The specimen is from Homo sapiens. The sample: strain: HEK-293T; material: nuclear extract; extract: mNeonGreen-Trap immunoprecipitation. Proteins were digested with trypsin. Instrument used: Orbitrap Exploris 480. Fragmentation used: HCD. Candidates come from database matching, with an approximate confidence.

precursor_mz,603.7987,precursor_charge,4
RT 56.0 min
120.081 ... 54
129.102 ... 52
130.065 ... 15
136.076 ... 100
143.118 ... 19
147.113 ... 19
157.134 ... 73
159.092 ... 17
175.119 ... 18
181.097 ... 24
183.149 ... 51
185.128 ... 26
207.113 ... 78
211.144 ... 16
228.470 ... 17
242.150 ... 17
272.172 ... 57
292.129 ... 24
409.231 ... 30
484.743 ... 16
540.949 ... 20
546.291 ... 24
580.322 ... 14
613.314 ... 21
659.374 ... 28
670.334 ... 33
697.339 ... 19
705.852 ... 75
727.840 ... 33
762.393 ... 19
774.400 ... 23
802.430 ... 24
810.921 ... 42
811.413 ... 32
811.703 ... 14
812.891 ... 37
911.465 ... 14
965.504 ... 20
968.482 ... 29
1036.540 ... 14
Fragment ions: 147.11 -> y1, 292.13 -> b3, 129.10 -> y1-18, 207.11 -> a2, 120.08 -> Imm-F, 136.08 -> Imm-Y
Best candidate: SFGPNSLLMHQVSHQVENPYK [weak, 60%]
Observed mass: 2411.166 Da